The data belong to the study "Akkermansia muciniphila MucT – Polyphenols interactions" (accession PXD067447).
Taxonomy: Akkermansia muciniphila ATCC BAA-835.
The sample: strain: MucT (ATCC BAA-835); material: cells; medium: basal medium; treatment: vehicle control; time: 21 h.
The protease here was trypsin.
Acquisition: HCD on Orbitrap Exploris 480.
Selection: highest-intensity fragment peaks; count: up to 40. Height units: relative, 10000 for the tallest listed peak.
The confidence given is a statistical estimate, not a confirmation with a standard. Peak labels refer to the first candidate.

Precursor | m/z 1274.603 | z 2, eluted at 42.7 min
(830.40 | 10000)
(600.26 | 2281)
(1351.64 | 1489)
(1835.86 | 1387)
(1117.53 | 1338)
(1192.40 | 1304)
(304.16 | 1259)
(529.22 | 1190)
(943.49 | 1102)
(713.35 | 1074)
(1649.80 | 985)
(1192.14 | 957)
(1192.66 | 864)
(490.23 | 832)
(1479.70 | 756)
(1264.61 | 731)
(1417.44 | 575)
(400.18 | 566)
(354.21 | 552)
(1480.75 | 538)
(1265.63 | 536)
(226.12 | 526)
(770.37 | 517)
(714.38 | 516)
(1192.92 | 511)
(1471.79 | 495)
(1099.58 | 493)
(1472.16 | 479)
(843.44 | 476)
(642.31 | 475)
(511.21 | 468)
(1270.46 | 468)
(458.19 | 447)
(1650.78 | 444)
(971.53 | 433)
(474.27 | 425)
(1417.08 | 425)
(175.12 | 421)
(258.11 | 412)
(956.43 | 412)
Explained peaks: 175.12 y1 | 304.16 y2 | 490.23 y4 | 830.40 y8 | 943.49 y9 | 1117.53 y10 | 1264.61 y11 | 1351.64 y12 | 1479.70 y13 | 1649.80 y15 | 1835.86 y17 | 258.11 b3 | 400.18 b5 | 529.22 b6 | 600.26 b7 | 713.35 b8 | 770.37 b9 | 956.43 b11 | 511.21 b6-H2O
ID: AADAAEAIGEGLQSFC(+71.04)IPGSVADER
Est. probability: 90%
Close rivals: none
Chemical formula: C107H170N30O40S | Matched intensity: 70% | Cleavages seen: 17 of 24 | Protein match: GGGtGRT protein (Amuc_1903, B2UNK1) | Position in protein: 74-98 | Organism: Akkermansia muciniphila